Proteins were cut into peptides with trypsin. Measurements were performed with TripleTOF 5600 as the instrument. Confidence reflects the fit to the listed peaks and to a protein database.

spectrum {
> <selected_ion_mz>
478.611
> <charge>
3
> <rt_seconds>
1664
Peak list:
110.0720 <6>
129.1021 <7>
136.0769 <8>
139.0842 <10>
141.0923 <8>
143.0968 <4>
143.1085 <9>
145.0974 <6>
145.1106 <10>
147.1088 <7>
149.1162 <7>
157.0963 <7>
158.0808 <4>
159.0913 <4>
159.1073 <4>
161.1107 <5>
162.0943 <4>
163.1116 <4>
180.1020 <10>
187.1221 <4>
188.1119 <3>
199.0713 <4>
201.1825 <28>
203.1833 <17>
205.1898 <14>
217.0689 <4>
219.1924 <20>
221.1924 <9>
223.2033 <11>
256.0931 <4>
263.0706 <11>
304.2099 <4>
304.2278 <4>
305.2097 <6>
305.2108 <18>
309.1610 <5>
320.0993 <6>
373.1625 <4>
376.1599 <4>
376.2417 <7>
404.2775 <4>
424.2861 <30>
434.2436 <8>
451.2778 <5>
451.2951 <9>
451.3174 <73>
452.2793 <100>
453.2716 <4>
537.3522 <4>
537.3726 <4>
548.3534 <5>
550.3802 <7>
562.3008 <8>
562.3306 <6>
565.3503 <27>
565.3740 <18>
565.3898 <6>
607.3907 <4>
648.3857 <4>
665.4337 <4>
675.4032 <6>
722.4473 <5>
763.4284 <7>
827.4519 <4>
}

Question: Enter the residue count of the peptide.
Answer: Number of residues: 7.

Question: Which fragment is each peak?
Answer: 304.2099 (y3^2); 305.2108 (tag ion); 424.2861 (a1); 451.3174 (y1); 452.2793 (b1); 537.3726 (a2); 550.3802 (y2); 565.3740 (b2); 722.4473 (y4); 763.4284 (b4-64)

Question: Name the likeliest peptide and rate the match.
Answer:
#1 [+304.2054]-FIM[+15.9949]DGVK[+304.2054] (prob. 99%)

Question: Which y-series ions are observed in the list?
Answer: y1, y2, y3 and y4.

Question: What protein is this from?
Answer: Complement C3 (C3, A0ABI8ASK7), residues 921 to 927.

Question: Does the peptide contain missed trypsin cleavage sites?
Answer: No, none.

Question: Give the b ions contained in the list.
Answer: b1 and b2.